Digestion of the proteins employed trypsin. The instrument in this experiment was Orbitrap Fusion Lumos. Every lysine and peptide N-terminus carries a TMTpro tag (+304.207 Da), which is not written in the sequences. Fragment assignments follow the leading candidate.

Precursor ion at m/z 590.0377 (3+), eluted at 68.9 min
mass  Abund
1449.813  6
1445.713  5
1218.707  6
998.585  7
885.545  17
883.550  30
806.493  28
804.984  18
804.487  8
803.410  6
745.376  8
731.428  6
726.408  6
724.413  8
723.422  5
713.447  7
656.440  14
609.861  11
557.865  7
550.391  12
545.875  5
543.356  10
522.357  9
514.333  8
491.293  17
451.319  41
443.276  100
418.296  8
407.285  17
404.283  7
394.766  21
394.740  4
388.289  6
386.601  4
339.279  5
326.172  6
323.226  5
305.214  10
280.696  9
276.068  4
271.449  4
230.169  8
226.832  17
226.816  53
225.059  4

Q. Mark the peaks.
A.
* 451.319 = y1+ +K
* 550.391 = y2+ +V
* 713.447 = y3+ +Y
* 883.550 = y5+ +GL
* 998.585 = y6+ +N[+0.9840]
* 404.283 = b1+ +V
* 280.696 = b2++ +R
* 885.545 = b5+ +IPN[+0.9840]
* 443.276 = b5++
* 1218.707 = b8+ +GLY
* 609.861 = b8++
* 543.356 = b2-NH3+
* 656.440 = b3-NH3+
* 326.172 = internal IPN[+0.9840]
* 305.214 = tag ion

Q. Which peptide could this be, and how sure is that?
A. VRIPN[+0.9840]GLYVK
Reliability: 99%
Alternatives: none

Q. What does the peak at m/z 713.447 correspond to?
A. mz=713.447; ion=y3+; description=the last 3 residues (YVK), charge 1+

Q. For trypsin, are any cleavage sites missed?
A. Count: 1. Location: after R2.

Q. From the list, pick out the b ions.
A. b1, b2, b5 and b8.

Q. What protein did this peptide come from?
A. Uncharacterized protein (Bd1399, Q6MN62), residues 49 to 58.